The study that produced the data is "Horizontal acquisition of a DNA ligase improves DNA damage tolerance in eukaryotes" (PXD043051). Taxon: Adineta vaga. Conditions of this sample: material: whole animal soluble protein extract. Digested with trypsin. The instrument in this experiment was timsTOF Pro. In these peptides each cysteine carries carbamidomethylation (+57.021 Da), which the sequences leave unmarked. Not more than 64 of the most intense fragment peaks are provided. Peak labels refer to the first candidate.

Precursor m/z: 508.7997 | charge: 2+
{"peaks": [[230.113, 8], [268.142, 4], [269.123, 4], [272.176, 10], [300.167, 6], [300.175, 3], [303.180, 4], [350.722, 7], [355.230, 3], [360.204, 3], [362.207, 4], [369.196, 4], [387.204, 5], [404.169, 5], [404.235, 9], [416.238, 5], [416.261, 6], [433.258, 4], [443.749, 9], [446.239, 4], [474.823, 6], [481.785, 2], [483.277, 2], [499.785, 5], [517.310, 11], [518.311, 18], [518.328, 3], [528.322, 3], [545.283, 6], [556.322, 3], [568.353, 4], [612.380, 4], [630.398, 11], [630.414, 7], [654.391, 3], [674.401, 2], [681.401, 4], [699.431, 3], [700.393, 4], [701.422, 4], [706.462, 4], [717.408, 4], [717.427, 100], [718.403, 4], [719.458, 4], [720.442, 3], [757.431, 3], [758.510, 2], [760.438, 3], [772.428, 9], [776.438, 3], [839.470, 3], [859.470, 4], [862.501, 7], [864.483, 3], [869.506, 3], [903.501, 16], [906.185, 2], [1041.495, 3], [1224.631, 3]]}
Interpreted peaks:
303.180 → y2
517.310 → y4
630.398 → y5
717.427 → y6
903.501 → y7
300.167 → b2
387.204 → b3
612.380 → y5-H2O
700.393 → y6-NH3
443.749 → y7-NH3²⁺
369.196 → b3-H2O
272.176 → a2
499.785 → precursor-H2O²⁺
230.113 → internal TQ
Leading candidate: LWSLLTQR (high)
Molecular formula: C47H77N13O12
Precursor error: +3.3 ppm
Backbone bonds with an ion: 5 of 7
Protein: Large ribosomal subunit protein uL15 (BJG266_LOCUS30242, A0A815BKG0)
Location: 88-95